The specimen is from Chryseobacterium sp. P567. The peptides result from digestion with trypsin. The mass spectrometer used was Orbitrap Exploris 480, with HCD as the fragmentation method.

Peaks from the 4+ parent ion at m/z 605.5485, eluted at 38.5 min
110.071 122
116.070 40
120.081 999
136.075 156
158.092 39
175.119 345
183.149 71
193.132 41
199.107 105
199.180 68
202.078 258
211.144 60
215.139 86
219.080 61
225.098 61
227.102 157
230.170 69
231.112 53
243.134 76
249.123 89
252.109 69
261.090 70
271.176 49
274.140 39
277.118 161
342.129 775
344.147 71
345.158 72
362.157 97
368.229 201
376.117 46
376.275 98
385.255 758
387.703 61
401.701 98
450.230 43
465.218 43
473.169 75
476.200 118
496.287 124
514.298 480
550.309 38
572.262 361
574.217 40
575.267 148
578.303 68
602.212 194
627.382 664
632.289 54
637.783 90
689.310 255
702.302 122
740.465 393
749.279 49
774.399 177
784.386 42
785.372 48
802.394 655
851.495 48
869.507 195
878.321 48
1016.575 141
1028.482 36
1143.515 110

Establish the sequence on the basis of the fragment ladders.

In neutral form, the 4+ precursor at m/z 605.5485 has a mass of 2418.165 Da.

In the y series, reading runs from the C-terminus and begins at water plus a proton (19.018):
y1 175.119: +156.101 = R
y3 385.255: +210.136 = a gap that fits L/I + P (order open)
y4 514.298: +129.043 = E
y5 627.382: +113.084 = L/I
y6 740.465: +113.083 = L/I
y7 869.507: +129.042 = E
y8 1016.575: +147.068 = F
From the end of the y ladder to the whole peptide (MH+): 1402.60 = an unresolved gap

Stepping through the b ions from the N-terminus, beginning from a proton (1.007):
b2 225.098: +224.091 = a gap that fits H + S (order open)
b3 362.157: +137.059 = H
b4 476.200: +114.043 = N
b5 575.267: +99.067 = V
b6 632.289: +57.022 = G
b7 689.310: +57.021 = G
b8 802.394: +113.084 = L/I
b10 1028.482: +226.088 = a gap that fits E + P (order open)
b11 1143.515: +115.033 = D

The complement of y 1016.575 lies 260.09 from b 1143.515: a gap that fits E + M (order open)

That gives <224.091>HNVGGL<226.088>D<260.09>FELLE<210.136>R; these steps do not settle the rest. Mass does not tell L from I, so L stands for either.

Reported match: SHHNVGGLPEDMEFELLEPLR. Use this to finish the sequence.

224.091 = SH (calculated 224.091)
226.088 = PE (calculated 226.095)
260.09 = ME (calculated 260.083)
210.136 = PL (calculated 210.137)
Calculated mass 2418.164 Da; observed 2418.165 Da.

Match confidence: almost certain
Peak identities:
y1	175.119
y3	385.255
y3 2+	193.132
y4	514.298
y5	627.382
y6	740.465
y7	869.507
y8	1016.575
b2	225.098
b3	362.157
b4	476.200
b5	575.267
b6	632.289
b7	689.310
b7 2+	345.158
b8	802.394
b8 2+	401.701
b9 2+	450.230
b10	1028.482
b11	1143.515
b11 2+	572.262
b12 2+	637.783
b13 2+	702.302
y1-NH3	158.092
y2-NH3	271.176
y3-NH3	368.229
y4-H2O	496.287
y7-H2O	851.495
b3-H2O	344.147
b8-H2O	784.386
b8-NH3	785.372
a8	774.399
int LP-CO	183.149
int PE-CO	199.107
int LP	211.144
int EL-CO	215.139
int PE	227.102
int EL	243.134
int EF-CO	249.123
int HN	252.109
int ME	261.090
int EF	277.118
int PED	342.129
int EDM	376.117
int PEDM	473.169
int PEDME	602.212
int PEDMEF	749.279
immonium H	110.071
immonium F	120.081